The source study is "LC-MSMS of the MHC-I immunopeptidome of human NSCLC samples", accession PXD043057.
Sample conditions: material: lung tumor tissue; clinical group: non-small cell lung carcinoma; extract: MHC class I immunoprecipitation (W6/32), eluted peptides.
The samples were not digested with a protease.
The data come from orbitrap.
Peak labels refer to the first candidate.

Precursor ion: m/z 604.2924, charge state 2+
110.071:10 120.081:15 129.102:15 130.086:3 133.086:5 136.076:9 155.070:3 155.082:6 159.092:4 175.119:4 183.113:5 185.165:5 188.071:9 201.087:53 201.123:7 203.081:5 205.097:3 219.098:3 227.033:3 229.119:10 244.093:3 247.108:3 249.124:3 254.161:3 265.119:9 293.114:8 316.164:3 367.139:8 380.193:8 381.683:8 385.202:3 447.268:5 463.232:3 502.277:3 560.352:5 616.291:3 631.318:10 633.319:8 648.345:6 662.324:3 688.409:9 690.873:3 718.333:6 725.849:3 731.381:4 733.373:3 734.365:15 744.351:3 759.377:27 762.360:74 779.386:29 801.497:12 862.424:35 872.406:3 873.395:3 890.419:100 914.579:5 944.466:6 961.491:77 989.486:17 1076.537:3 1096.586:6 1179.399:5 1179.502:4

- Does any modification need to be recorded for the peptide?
  No reportable modification.

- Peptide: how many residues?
  A total of 10 residues.

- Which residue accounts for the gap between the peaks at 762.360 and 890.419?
  Taking the difference yields 128.059, in agreement with glutamine (Q), residue mass 128.059.

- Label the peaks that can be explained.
  y2 219.098 | y9 1076.537 | b3 385.202 | b5 633.319 | b6 762.360 | b6²⁺ 381.683 | b7 890.419 | b8 989.486 | y2-H2O 201.087 | b5-NH3 616.291 | b6-H2O 744.351 | b7-H2O 872.406 | b7-NH3 873.395 | a6 734.365 | a7 862.424 | a8 961.491 | internal-VE-CO 201.123 | internal-VE 229.119 | internal-FT 249.124 | internal-PR 254.161 | internal-PRFT 502.277 | internal-PRFTE 631.318 | internal-PRFTEQ 759.377 | imm(F) 120.081

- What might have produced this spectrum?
  * MPRFTEQVEA (prob. 0.99)

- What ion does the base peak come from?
  The peak at m/z 890.419 is the ion b7, which here means the first 7 residues (MPRFTEQ), charge 1+.

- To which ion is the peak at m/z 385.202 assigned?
  mz=385.202; ion=b3; description=the first 3 residues (MPR), charge 1+

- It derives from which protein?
  Catenin alpha-1 (CTNNA1, P35221), residues 584 to 593.

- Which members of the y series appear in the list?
  y2 and y9.